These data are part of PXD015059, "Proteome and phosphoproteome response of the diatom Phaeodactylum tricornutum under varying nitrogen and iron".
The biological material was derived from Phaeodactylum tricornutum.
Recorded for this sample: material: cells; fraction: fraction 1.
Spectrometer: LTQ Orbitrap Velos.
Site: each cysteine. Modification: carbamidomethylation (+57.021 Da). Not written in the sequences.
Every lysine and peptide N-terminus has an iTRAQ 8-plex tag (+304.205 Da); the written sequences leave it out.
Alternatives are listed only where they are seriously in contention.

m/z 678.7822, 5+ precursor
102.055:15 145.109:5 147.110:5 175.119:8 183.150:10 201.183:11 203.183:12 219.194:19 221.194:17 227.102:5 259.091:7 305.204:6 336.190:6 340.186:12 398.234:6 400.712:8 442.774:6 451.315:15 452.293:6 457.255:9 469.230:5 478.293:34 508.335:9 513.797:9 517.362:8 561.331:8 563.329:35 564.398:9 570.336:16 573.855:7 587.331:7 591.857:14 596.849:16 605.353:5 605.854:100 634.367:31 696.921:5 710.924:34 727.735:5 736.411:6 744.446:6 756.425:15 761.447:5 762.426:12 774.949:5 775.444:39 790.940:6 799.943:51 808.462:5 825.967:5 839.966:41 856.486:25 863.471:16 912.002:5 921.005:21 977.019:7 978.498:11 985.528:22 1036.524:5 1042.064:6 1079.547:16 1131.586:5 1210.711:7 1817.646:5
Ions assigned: 102.055 immonium E | 175.119 y1 | 259.091 EE internal | 340.186 PLE internal | 442.774 b2^2+ | 469.230 PLEE internal | 478.293 b3^2+ | 561.331 b5-18^2+ | 563.329 y5 | 570.336 b5^2+ | 596.849 b6-18^2+ | 605.854 b6^2+ | 634.367 y6 | 710.924 b8^2+ | 736.411 SKTD internal | 756.425 y11^2+ | 762.426 y7 | 775.444 b9^2+ | 790.940 y12-18^2+ | 799.943 y12^2+ | 839.966 b10^2+ | 856.486 y13^2+ | 863.471 y8 | 912.002 y14-18^2+ | 921.005 y14^2+ | 977.019 y15-17^2+ | 978.498 y9 | 985.528 y15^2+ | 1042.064 y16^2+ | 1079.547 y10 | 1210.711 b6
Best match: KM[Oxidation]APSAPLEELSKTDTQAGFIAR (99%)
Mods: oxidation on M2 | Elemental formula: C128[13C]21H249N38[15N]3O45S | Monoisotopic mass: 3388.8793 Da | Observed mass: 3388.875 Da | Order not fixed by the main ion series: K1-M2, P4-S5, G19-A22